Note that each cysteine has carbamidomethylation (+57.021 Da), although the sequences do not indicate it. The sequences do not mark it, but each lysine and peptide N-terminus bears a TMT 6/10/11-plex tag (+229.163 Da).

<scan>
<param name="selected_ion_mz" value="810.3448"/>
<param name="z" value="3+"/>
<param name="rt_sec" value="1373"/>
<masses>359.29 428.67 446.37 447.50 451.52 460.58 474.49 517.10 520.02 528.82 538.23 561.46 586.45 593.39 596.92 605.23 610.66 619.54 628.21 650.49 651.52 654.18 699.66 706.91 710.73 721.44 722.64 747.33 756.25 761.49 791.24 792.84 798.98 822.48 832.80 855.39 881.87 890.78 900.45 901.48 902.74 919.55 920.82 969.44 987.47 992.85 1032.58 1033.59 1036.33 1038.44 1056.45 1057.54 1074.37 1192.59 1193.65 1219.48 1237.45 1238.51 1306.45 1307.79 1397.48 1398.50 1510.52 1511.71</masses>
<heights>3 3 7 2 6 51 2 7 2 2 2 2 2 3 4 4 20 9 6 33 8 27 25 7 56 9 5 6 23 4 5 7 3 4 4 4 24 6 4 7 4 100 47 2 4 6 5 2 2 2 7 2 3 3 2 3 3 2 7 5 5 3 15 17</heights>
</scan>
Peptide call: TAS[Phospho]DTDSSYCIPTAGM[Oxidation]SPSR
Conf.: 65%
Runners-up: TASDT[Phospho]DSSYCIPTAGM[Oxidation]SPSR, 20%; T[Phospho]ASDTDSSYCIPTAGM[Oxidation]SPSR, 5%
Same sequence; the site is what is uncertain.
Source protein: GRB2-associated-binding protein 1 (GAB1, Q13480)
Location: 365-384
Taxon: Homo sapiens
Neutral mass: 2428.013 Da
Explained peaks for the leading candidate: 359.29 is y3, 446.37 is y4, 447.50 is y4 iso1, 460.58 is y9++, 517.10 is y10++, 586.45 is b4-H3PO4, 593.39 is y5, 596.92 is y11++, 619.54 is b9++, 650.49 is y6, 651.52 is y6 iso1, 699.66 is b10++, 706.91 is b11-H3PO4++, 721.44 is y7, 756.25 is b11++ or y14-H2O++, 822.48 is y8, 881.87 is b14-H2O++ or b14-NH3++, 900.45 is b6, 901.48 is y9-H2O, 919.55 is y9, 969.44 is b7-H2O, 987.47 is b7, 1032.58 is y10, 1033.59 is y10 iso1, 1056.45 is b8-H2O, 1057.54 is b8-H2O iso1, 1074.37 is b8, 1192.59 is y11, 1193.65 is y11 iso1, 1219.48 is b9-H2O, 1237.45 is b9, 1238.51 is b9 iso1, 1397.48 is b10, 1398.50 is b10 iso1, 1510.52 is b11, 1511.71 is y14-H2O

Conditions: Organism of origin: Homo sapiens. Conditions of this sample: strain: ALL-5 primary acute lymphoblastic leukemia cells; material: cells (G1 phase, elutriated); health: acute lymphoblastic leukemia; medium: Iscove's Modified Dulbecco's Medium with supplements; extract: phosphopeptide enriched (TiO2 and Fe-NTA). Digest: trypsin. Acquisition was done on Orbitrap Fusion Lumos. The fragment scans are low resolution (about ±0.5 m/z).